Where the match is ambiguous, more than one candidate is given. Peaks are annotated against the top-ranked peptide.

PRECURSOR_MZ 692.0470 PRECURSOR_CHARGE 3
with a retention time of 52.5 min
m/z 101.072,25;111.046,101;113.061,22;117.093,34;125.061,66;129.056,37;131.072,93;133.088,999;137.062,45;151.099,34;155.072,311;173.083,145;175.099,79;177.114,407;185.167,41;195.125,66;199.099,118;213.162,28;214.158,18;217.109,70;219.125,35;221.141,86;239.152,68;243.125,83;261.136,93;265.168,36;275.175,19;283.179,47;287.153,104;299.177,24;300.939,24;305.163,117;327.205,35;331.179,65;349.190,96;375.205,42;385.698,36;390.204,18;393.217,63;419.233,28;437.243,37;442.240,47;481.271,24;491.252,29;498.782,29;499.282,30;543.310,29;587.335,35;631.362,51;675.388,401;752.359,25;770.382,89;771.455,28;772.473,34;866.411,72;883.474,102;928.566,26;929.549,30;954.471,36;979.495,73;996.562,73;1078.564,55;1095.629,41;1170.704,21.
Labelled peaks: 275.175 y2 +QK | 390.204 y3 +D | 491.252 y4 +T | 752.359 y6 +NF | 866.411 y7 +N | 979.495 y8 +I | 1078.564 y9 +V | 770.382 b7 | 385.698 b7++ | 883.474 b8 +L | 442.240 b8++ | 996.562 b9 +L | 498.782 b9++ | 1095.629 b10 +V | 101.072 Imm-Q | 499.282 b9++ M+1
Top hit: RLGEGEQLLVINNFTDQK [high, 90%]
Modified residues: none
Elemental formula: C90H148N26O30
Precursor error: +16.2 ppm
Share of listed intensity explained: 14%
Bond coverage: 9 of 17
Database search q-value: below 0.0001
Protein: Alpha-glucosidase (KII88_07555, A0AB35G0W7)
Protein positions: 505-522
Species: Leuconostoc gelidum
Precursor neutral mass: 2073.119 Da
Residues the ladder does not order: R1-Q7, N13-F14, Q17-K18

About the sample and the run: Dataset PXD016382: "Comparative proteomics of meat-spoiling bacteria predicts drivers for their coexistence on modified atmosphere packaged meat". The sample: material: bacterial cells; medium: meat simulation medium; time: exponential growth phase. The digest was prepared with trypsin. Fragmentation by HCD; spectra measured on Q Exactive HF-X.